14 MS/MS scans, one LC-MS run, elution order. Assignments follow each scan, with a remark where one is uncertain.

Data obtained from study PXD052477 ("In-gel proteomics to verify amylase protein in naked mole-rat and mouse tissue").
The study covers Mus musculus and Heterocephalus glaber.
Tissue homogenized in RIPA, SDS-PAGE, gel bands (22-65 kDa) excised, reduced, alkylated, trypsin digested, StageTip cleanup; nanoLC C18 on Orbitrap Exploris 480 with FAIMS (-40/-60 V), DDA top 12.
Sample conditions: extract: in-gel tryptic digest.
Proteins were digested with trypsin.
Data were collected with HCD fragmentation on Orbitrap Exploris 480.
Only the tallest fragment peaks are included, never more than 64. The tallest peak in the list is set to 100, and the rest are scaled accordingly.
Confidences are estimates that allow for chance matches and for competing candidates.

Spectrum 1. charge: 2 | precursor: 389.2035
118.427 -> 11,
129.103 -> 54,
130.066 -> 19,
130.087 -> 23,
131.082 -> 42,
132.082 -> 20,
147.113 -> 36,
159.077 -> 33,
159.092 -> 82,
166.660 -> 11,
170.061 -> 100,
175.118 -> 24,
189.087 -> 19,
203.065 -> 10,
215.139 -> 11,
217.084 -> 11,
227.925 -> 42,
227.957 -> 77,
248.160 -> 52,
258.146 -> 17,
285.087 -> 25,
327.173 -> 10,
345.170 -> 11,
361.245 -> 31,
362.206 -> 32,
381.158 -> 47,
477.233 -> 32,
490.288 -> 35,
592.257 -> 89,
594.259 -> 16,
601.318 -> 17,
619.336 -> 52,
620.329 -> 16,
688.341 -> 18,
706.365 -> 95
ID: ASEEITK 50% / ASEELTK 50%
Leucine and isoleucine cannot be told apart here.
Explained peaks for the first candidate: 129.103 y1-H2O, 130.087 y1-NH3, 131.082 a2, 147.113 y1, 159.077 b2, 248.160 y2, 345.170 y6-NH3++, 361.245 y3, 490.288 y4, 601.318 y5-H2O, 619.336 y5, 706.365 y6

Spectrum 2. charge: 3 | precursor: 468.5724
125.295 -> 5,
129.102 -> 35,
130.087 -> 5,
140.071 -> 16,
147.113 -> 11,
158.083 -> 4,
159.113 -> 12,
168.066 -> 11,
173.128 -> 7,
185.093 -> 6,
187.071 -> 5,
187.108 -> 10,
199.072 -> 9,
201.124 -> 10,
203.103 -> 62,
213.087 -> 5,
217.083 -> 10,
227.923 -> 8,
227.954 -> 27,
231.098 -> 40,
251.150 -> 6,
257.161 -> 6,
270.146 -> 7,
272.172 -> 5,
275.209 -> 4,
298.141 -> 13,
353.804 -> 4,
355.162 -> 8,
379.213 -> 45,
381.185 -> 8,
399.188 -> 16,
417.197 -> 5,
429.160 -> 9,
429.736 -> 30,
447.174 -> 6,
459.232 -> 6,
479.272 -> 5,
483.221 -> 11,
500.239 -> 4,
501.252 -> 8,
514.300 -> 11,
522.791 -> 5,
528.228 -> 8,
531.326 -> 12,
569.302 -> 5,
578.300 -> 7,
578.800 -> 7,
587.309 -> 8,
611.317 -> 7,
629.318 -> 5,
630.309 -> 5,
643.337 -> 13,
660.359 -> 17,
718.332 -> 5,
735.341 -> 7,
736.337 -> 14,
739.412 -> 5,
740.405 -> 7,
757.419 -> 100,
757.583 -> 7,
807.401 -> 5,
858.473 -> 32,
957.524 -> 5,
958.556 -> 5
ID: TEESTKENLGAPK 90%
Molecular formula: C58H98N16O24 | Calculated mass: 1402.6940 Da
Explained peaks: 129.102 y1-H2O, 130.087 y1-NH3, 147.113 y1, 203.103 a2, 213.087 b2-H2O, 231.098 b2, 429.160 b4-H2O, 447.174 b4, 479.272 y9++, 522.791 y10++, 578.300 y11-H2O++, 578.800 y11-NH3++, 587.309 y11++, 957.524 y9

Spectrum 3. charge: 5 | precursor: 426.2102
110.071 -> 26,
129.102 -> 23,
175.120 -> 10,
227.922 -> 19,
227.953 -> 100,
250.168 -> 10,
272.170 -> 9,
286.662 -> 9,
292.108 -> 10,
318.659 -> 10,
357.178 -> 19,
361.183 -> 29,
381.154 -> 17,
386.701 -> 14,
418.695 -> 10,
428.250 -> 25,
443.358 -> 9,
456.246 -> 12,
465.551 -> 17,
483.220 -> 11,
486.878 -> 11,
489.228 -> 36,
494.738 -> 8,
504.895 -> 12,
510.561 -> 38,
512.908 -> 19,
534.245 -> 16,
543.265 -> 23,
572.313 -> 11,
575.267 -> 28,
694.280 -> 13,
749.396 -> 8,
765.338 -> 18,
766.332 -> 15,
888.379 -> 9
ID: VKAEVAAGDHPTDAEM(ox)KGER 90%
Molecular formula: C87H143N27O33S | Calculated mass: 2126.0062 Da
Explained peaks: 110.071 immonium H, 175.120 y1, 286.662 y5-CH4SO++, 318.659 y5++, 361.183 y3, 381.154 AGDH internal, 386.701 y7-CH4SO++, 418.695 y7++, 428.250 b4, 486.878 y13+++, 510.561 y14+++, 534.245 y15+++, 543.265 y10-CH4SO++, 572.313 y5-CH4SO, 575.267 y10++, 765.338 y14++

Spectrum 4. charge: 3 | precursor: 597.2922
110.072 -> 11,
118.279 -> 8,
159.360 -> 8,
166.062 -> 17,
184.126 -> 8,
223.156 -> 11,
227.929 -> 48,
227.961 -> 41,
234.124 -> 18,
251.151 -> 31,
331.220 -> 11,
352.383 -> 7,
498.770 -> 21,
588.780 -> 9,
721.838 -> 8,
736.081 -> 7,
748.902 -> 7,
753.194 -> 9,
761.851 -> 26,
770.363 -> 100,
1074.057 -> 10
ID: LHPSDEDIHTANERR 90%
Molecular formula: C73H116N26O27 | Calculated mass: 1788.8503 Da
Explained peaks: 110.072 immonium H, 223.156 a2, 251.151 b2, 331.220 y2, 498.770 y8++, 721.838 y12++, 761.851 y13-NH3++, 770.363 y13++

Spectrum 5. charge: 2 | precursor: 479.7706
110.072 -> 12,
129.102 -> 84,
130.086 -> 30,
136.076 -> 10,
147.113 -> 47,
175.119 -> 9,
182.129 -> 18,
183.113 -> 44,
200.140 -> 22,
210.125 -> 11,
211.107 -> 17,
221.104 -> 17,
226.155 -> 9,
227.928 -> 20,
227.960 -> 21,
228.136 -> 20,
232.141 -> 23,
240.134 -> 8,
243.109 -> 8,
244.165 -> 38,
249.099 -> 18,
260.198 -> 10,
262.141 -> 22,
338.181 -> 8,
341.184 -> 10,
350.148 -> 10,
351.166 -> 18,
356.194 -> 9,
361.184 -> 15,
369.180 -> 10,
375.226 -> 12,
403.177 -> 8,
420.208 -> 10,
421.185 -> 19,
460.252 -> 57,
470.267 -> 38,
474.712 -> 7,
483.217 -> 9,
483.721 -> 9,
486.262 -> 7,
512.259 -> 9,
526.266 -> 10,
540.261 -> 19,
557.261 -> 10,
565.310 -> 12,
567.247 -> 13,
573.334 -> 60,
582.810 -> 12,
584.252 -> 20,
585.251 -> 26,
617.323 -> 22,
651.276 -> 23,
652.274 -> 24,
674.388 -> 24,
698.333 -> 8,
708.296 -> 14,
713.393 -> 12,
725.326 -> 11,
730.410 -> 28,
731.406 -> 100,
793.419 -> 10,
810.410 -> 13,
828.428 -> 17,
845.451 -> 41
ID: LNGTIVEGR 99%
Molecular formula: C40H71N13O14 | Calculated mass: 957.5243 Da
Explained peaks: 175.119 y1, 200.140 a2, 210.125 b2-H2O, 211.107 b2-NH3, 228.136 b2, 232.141 y2, 361.184 y3, 369.180 b4-NH3, 460.252 y4, 573.334 y5, 674.388 y6, 713.393 y7-H2O, 731.406 y7, 828.428 y8-NH3, 845.451 y8

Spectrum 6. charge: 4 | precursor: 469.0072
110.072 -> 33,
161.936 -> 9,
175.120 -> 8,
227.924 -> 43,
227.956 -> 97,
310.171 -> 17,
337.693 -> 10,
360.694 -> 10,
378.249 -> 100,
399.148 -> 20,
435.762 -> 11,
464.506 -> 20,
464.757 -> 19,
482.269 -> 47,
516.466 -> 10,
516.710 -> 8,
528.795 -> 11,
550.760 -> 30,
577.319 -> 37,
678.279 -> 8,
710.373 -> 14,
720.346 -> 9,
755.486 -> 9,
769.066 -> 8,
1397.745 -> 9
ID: RVPEHTPADDPTLLRR 90%
Molecular formula: C80H133N27O25 | Calculated mass: 1871.9966 Da
Explained peaks: 110.072 immonium H, 175.120 y1, 310.171 b5++, 360.694 b6++, 378.249 y6++, 435.762 y7++, 464.506 precursor-H2O++++, 464.757 precursor-NH3++++, 482.269 b4, 528.795 y9++, 550.760 b10-H2O++, 577.319 y10++, 755.486 y6

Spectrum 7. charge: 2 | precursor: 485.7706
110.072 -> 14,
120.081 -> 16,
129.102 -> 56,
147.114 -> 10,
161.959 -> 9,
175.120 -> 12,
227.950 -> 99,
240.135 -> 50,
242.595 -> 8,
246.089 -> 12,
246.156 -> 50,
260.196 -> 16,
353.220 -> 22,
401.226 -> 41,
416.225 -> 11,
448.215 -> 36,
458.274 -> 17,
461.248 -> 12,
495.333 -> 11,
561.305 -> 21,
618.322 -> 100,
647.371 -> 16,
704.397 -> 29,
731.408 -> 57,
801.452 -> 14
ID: (pyro)-QKIGLSDAR 99%
Molecular formula: C41H71N13O14 | Calculated mass: 969.5243 Da
Explained peaks: 175.120 y1, 240.135 b2, 246.156 y2, 353.220 b3, 448.215 y4, 561.305 y5, 618.322 y6, 731.408 y7

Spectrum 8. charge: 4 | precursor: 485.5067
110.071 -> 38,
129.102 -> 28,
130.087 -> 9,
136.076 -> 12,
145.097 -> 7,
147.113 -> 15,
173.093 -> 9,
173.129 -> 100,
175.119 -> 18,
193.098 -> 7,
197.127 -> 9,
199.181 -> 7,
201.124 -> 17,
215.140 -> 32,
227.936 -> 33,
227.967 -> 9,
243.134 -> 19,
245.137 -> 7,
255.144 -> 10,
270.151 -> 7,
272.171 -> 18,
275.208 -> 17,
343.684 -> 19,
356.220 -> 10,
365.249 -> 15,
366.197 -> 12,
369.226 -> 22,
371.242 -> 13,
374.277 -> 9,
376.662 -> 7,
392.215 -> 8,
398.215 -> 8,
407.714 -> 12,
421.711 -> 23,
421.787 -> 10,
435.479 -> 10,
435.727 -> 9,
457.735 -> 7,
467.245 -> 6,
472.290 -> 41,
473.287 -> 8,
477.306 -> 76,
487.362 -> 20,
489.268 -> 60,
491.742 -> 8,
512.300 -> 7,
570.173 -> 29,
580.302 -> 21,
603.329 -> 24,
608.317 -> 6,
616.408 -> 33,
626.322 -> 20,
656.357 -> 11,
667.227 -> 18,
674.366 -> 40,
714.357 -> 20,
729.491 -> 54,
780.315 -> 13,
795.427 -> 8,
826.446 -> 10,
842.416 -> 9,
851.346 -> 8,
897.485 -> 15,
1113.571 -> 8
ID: SLPDRTPFQASLHPGTSK 90%
Molecular formula: C85H135N25O27 | Calculated mass: 1937.9959 Da
Explained peaks: 110.071 immonium H, 129.102 y1-H2O, 130.087 y1-NH3, 147.113 y1, 173.129 a2, 201.124 b2, 245.137 y5++, 392.215 y4, 435.479 y16++++, 435.727 y16++++ isotope, 489.268 y5, 580.302 y16+++, 608.317 y6-H2O, 626.322 y6, 714.357 PDRTPF internal, 826.446 y8, 897.485 y9, 1113.571 b10

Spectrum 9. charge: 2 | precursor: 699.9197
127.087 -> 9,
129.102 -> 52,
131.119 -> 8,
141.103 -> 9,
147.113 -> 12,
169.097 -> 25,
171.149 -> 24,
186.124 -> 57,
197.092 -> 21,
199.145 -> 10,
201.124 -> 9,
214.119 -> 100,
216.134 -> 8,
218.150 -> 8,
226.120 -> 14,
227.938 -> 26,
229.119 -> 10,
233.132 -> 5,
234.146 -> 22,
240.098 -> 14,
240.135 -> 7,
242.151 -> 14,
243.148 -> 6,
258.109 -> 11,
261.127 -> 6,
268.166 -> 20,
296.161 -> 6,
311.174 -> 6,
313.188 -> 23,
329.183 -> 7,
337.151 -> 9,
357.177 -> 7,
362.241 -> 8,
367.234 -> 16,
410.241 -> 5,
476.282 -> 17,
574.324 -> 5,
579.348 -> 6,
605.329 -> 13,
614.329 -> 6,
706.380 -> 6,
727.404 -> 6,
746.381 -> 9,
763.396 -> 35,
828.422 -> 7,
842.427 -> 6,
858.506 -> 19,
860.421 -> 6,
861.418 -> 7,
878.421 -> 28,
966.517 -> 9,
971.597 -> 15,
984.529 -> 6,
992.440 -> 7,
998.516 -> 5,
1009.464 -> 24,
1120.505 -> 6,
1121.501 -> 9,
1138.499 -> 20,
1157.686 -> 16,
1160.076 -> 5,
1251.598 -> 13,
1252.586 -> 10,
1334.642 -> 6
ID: LQSVLGKVNEIAK 90%
Molecular formula: C62H111N17O19 | Calculated mass: 1397.8242 Da
Explained peaks: 129.102 y1-H2O, 147.113 y1, 201.124 y2-NH3, 218.150 y2, 242.151 b2, 311.174 b3-H2O, 329.183 b3, 410.241 b4-H2O, 574.324 y5, 579.348 y11++, 858.506 y8, 971.597 y9, 1157.686 y11

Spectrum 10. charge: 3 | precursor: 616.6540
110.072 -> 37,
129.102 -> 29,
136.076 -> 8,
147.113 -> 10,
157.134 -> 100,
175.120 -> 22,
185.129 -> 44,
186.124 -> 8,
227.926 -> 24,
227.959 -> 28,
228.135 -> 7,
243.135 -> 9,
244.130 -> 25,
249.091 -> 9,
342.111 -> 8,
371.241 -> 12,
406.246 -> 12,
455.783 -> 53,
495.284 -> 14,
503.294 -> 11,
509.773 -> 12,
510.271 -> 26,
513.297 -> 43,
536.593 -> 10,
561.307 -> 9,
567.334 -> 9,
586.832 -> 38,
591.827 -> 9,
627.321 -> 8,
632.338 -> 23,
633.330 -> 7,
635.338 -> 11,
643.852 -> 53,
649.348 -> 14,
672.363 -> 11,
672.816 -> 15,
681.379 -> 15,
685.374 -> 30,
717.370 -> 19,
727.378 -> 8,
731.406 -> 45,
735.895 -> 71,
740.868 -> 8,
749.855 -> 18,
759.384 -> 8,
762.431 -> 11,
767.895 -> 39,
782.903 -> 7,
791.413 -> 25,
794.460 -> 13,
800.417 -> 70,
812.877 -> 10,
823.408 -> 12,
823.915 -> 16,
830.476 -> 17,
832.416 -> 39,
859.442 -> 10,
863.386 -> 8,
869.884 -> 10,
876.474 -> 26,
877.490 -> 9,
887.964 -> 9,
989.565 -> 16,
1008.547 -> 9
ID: ALETM(ox)NFDVINGRPVR 99%
Molecular formula: C79H130N24O25S | Calculated mass: 1846.9360 Da
Explained peaks: 157.134 a2, 175.120 y1, 185.129 b2, 186.124 y3++, 228.135 IN internal, 243.135 LE internal, 249.091 TM(ox) internal, 371.241 y3, 406.246 y7++, 455.783 y8++, 513.297 y9++, 567.334 y5-NH3, 586.832 y10++, 635.338 y11-NH3++, 643.852 y11++, 681.379 y6-NH3, 685.374 y12-CH4SO++, 717.370 y12++, 735.895 y13-CH4SO++, 759.384 y13-NH3++, 767.895 y13++, 794.460 y7-NH3, 800.417 y14-CH4SO++, 823.408 y14-H2O++, 823.915 y14-H2O++ isotope, 832.416 y14++

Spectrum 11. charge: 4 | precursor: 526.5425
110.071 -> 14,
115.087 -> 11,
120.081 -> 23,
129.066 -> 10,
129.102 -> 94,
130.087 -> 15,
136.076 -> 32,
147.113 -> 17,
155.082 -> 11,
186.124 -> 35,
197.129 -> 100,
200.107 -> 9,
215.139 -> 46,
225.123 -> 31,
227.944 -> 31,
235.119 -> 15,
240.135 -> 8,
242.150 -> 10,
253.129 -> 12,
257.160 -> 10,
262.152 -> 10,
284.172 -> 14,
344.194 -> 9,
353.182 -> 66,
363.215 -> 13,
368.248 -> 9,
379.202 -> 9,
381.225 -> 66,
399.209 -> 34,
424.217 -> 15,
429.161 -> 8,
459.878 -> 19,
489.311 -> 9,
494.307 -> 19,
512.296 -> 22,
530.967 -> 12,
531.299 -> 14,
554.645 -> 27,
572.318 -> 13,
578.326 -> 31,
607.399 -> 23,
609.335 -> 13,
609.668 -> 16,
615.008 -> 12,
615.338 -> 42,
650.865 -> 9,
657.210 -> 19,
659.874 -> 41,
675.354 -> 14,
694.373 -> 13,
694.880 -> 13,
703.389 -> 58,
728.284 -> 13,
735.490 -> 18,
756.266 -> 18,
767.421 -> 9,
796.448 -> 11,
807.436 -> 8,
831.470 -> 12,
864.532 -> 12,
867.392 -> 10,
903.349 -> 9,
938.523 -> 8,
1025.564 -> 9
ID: ELQAAGKSPEDLEKLLPHK 99%
Molecular formula: C93H155N25O30 | Calculated mass: 2102.1372 Da
Explained peaks: 110.071 immonium H, 129.066 AG internal, 129.102 y1-H2O, 130.087 y1-NH3, 147.113 y1, 186.124 GK internal, 215.139 a2, 225.123 b2-H2O, 235.119 PH internal, 242.150 LQ internal, 257.160 AGK internal, 284.172 y2, 344.194 AGKS internal, 353.182 b3-H2O, 363.215 y3-H2O, 368.248 y6++, 381.225 y3, 424.217 b4-H2O, 429.161 SPED internal, 489.311 y8++, 494.307 y4, 530.967 y14+++, 531.299 y14+++ isotope, 554.645 y15+++, 578.326 y16+++, 607.399 y5, 650.865 y11-H2O++, 659.874 y11++, 694.880 y12-NH3++, 703.389 y12++, 735.490 y6, 831.470 y15++, 864.532 y7

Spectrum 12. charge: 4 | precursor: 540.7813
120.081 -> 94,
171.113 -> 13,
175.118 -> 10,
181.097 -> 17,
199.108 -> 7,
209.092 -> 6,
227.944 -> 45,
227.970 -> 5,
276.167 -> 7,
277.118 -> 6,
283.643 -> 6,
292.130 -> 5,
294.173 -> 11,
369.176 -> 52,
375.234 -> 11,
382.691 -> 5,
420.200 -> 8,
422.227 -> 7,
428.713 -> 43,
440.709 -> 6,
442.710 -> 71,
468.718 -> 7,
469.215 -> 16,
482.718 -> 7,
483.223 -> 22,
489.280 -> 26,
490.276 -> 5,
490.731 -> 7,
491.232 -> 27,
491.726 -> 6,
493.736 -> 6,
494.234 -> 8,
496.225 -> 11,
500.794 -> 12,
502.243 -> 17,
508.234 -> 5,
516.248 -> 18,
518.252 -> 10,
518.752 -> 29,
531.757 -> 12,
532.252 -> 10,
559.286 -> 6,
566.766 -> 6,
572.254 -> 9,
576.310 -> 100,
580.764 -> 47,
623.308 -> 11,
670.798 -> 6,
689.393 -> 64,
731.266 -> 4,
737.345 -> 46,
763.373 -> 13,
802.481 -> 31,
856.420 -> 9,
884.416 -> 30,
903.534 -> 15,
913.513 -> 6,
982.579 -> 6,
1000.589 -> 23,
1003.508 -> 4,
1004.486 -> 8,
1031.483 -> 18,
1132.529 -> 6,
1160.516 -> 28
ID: RHQSGGNFFEPTLLSNVTR 99%
Molecular formula: C94H146N30O29 | Calculated mass: 2159.0872 Da
Explained peaks: 120.081 immonium F, 171.113 PT-CO internal, 175.118 y1, 181.097 PT-H2O internal, 199.108 PT internal, 276.167 y2, 277.118 FE internal, 283.643 b5++, 294.173 b2, 369.176 b7++, 375.234 y3, 422.227 b3, 442.710 b8++, 489.280 y4, 500.794 y9++, 516.248 b9++, 559.286 y5-NH3, 572.254 b10-NH3++, 576.310 y5, 580.764 b10++, 623.308 b6, 689.393 y6, 737.345 b7, 802.481 y7, 856.420 a8, 884.416 b8, 903.534 y8, 982.579 y9-H2O, 1000.589 y9, 1031.483 b9, 1132.529 a10, 1160.516 b10

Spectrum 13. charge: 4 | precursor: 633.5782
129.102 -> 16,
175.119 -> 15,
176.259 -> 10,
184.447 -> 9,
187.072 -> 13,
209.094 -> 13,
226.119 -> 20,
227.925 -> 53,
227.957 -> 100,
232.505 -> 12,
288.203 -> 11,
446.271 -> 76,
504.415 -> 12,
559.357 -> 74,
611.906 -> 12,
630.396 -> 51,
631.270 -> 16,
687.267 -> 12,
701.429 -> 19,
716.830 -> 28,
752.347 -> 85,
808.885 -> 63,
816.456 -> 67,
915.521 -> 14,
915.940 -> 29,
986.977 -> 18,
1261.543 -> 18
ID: NKPEDYQGGRTGEAIVDAALSALR 90%
Molecular formula: C107H175N33O38 | Calculated mass: 2530.2776 Da
Explained peaks: 175.119 y1, 187.072 GE internal, 226.119 b2-NH3, 288.203 y2, 446.271 y4, 559.357 y5, 630.396 y6, 701.429 y7, 716.830 b13++, 752.347 b14++, 808.885 b15++, 816.456 y8, 915.521 y9, 915.940 b17++, 986.977 b19++

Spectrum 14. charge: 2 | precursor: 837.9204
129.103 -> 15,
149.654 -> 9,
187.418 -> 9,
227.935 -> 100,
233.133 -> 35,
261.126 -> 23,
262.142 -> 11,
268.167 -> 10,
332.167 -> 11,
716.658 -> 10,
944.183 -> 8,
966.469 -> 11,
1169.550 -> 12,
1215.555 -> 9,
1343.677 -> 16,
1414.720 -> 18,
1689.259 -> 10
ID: M(ox)LATYLFEVSELKD 90%
Molecular formula: C76H119N15O25S | Calculated mass: 1673.8222 Da
Explained peaks: 233.133 a2, 261.126 b2, 262.142 y2, 268.167 b3-CH4SO, 332.167 b3, 966.469 y8, 1343.677 y11, 1414.720 y12